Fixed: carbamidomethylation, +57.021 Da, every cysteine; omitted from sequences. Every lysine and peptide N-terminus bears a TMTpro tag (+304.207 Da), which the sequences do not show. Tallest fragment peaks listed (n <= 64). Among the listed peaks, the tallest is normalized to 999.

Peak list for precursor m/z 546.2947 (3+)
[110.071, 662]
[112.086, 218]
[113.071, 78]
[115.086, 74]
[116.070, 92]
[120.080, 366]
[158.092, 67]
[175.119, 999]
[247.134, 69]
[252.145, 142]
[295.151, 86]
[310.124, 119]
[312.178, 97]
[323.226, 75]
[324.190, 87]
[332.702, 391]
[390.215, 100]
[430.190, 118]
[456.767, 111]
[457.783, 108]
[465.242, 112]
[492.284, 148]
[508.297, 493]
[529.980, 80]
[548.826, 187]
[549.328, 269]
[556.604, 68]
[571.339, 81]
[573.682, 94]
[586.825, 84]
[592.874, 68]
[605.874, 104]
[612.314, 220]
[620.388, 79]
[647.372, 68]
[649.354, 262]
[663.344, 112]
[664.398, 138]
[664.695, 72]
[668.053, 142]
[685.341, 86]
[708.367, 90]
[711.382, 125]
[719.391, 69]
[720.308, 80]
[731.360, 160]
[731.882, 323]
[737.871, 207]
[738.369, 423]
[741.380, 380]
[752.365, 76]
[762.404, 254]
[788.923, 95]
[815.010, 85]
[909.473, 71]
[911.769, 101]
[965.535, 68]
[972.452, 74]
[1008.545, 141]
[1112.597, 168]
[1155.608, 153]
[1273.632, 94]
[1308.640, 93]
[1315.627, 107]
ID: CFVFDRPVHR
Certainty: 99%
Mods: only the fixed ones; Calculated monoisotopic mass: 1635.8629 Da; Backbone bonds with an ion: 8 of 9; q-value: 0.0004; Protein's organism: Homo sapiens; Neutral mass: 1635.862 Da
Annotated peaks: y1 (175.119) | y2 (312.178) | y4 (508.297) | y5 (664.398) | y5++ (332.702) | y6++ (390.215) | y9++ (586.825) | b1 (465.242) | b2 (612.314) | b3 (711.382) | b8++ (663.344) | b9++ (731.882) | y1-NH3 (158.092) | y2-NH3 (295.151) | y5-NH3 (647.372) | y5-NH3++ (324.190) | y6-NH3 (762.404) | y7-NH3 (909.473) | y8-NH3 (1008.545) | y9-NH3 (1155.608) | imm(H) (110.071) | imm(R-NH3) (112.086) | imm(F) (120.080)

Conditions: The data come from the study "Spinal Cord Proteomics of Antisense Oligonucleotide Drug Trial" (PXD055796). Organism: Homo sapiens. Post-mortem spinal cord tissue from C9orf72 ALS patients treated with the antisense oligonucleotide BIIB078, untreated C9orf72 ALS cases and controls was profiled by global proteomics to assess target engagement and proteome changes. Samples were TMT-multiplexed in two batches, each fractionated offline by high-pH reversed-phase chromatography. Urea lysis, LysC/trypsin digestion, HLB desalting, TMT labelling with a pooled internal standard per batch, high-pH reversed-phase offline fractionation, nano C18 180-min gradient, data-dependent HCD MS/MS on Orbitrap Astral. Conditions of this sample: run type: fraction series; material: spinal cord tissue; extract: high-pH reversed-phase peptide fraction; fraction: 05. The protein sample was treated with trypsin for digestion. Run on Orbitrap Astral, fragmented with HCD.